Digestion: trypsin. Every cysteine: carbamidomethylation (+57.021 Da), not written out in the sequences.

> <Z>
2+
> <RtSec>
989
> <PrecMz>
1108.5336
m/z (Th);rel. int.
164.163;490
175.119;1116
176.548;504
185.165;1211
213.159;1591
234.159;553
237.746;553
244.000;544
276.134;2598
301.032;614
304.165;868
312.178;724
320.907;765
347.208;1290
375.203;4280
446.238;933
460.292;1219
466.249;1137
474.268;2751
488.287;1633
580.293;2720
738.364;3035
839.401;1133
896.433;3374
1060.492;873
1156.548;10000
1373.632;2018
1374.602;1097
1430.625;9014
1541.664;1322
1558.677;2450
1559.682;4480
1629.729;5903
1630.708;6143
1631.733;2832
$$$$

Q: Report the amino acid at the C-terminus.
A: The residue is arginine (R).

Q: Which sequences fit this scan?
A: VIAGFVAQGGCPYGTGTGGPGHR
Confidence: 0.99

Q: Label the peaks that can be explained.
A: 175.119 y1 | 312.178 y2 | 466.249 y4 | 580.293 y6 | 738.364 y8 | 839.401 y9 | 896.433 y10 | 1156.548 y12 | 1430.625 y15 | 1558.677 y16 | 1629.729 y17 | 213.159 b2 | 488.287 b5 | 1541.664 y16-NH3 | 185.165 a2 | 460.292 a5 | 276.134 int(AGF) | 304.165 int(GFV) | 375.203 int(AGFV) | 446.238 int(FVAQ) | 1559.682 y16 iso1

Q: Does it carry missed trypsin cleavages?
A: There are none.

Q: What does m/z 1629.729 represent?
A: It is y17 at m/z 1629.729: the last 17 residues (AQGGCPYGTGTGGPGHR), charge 1+.

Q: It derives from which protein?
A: Peptidyl-prolyl cis-trans isomerase (ppiA, O25982, Helicobacter pylori), residues 63 to 85.

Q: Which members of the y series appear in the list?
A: y1, y2, y4, y6, y8, y9, y10, y12, y15, y16 and y17.